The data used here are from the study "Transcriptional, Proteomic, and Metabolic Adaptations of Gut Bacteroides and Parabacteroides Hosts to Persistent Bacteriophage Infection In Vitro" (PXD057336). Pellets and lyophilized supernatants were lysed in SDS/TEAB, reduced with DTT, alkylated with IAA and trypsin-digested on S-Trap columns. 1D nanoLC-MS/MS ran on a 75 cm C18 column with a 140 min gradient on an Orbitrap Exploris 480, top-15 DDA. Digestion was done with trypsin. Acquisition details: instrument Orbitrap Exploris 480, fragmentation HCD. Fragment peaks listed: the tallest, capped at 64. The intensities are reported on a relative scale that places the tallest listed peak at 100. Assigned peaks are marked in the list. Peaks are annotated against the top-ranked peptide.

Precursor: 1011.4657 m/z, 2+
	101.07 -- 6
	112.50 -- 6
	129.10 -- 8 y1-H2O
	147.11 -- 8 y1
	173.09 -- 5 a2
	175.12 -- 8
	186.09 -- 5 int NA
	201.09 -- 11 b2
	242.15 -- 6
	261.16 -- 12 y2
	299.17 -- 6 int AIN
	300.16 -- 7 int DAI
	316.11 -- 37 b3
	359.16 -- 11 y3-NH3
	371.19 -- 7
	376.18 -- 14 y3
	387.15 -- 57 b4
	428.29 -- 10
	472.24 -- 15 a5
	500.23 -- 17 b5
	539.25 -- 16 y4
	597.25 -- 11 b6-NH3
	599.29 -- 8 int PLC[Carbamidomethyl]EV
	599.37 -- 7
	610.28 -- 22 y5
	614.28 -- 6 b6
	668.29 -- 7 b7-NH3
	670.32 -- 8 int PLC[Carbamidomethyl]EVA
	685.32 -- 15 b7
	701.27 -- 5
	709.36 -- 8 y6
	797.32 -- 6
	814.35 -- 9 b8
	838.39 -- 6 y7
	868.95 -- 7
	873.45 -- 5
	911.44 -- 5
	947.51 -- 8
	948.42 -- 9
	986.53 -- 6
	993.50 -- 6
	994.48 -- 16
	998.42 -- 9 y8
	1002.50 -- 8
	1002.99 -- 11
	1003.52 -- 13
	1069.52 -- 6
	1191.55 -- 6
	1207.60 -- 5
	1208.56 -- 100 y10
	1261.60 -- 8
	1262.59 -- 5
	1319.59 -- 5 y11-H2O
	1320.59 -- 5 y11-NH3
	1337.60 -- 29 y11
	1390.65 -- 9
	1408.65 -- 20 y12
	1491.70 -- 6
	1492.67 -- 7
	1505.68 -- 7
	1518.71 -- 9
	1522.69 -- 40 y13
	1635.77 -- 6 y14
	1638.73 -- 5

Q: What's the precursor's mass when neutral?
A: The m/z less the proton mass (1.00728), all multiplied by 2, is 2020.917 Da.

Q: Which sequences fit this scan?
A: AEDAINAEPLC[Carbamidomethyl]EVAYN[Deamidated]NK
Probability correct: 85%
Also possible: AEDAINAEPLC[Carbamidomethyl]EVAYNN[Deamidated]K 10%
The site of the modification is ambiguous.

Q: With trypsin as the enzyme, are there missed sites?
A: Missed sites: 0.

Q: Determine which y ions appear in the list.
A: y1, y2, y3, y4, y5, y6, y7, y8, y10, y11, y12, y13 and y14.